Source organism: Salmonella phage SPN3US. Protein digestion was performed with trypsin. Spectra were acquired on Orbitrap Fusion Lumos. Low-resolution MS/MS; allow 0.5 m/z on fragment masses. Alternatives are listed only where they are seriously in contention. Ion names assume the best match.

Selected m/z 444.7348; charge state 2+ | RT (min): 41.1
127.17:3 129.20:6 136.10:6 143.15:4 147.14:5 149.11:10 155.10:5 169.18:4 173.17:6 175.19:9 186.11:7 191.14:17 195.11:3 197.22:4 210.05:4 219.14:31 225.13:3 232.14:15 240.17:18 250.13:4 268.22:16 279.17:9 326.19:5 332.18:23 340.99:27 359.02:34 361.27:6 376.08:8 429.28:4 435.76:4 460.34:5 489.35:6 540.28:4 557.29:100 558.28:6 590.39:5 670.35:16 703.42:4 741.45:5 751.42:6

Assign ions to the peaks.
ion	m/z
y1 +R	175.19
y2 +G	232.14
y3 +E	361.27
y4 +V	460.34
y5 +P	557.29
y5²⁺	279.17
y6 +L	670.35
y7 +A	741.45
b2 +M(+15.99)A	219.14
b3 +L	332.18
b4 +P	429.28
y5-NH3	540.28
a2	191.14
parent-H2O²⁺	435.76
y5 M+1	558.28

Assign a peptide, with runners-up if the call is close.
M(+15.99)ALPVEGR (0.99)

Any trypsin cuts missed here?
No.

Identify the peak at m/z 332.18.
m/z 332.18 represents b3, namely the first 3 residues (MAL), charge 1+.